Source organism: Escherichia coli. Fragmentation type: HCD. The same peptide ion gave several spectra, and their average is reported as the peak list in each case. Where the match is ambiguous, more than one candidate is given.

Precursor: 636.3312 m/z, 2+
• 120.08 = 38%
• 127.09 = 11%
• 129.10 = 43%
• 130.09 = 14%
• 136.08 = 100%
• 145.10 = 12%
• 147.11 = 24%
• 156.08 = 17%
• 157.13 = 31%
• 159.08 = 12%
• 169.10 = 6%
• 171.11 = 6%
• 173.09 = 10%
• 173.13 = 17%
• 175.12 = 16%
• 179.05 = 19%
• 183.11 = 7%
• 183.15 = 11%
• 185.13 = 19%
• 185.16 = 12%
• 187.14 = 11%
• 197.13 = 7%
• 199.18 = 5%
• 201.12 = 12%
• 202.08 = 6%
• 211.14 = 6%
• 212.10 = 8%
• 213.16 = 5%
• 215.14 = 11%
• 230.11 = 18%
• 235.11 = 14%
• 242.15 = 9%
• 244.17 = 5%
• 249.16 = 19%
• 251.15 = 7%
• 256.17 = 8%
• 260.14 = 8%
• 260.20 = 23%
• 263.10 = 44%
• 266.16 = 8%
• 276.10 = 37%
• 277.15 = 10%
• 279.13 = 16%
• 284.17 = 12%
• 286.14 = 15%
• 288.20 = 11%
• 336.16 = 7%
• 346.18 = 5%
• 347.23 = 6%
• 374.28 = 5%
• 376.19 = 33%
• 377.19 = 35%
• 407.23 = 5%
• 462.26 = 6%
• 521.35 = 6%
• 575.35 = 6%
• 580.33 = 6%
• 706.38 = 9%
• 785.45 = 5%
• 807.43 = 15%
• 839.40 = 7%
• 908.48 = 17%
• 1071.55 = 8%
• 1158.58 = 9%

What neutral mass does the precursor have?
1270.648 Da; that is (m/z − 1.00728) times 2.

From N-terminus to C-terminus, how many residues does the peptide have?
11 residues long.

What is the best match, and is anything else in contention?
LSYTTMIDSIK
Reliability: confident

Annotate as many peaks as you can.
{"129.10": "y1-H2O", "130.09": "y1-NH3", "136.08": "immonium Y", "147.11": "y1", "173.13": "a2", "183.11": "b2-H2O", "201.12": "b2", "260.20": "y2", "346.18": "b3-H2O", "347.23": "y3", "462.26": "y4", "575.35": "y5", "706.38": "y6", "807.43": "y7", "908.48": "y8", "1071.55": "y9", "1158.58": "y10"}

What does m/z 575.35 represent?
m/z 575.35: y5, the last 5 residues (IDSIK), charge 1+.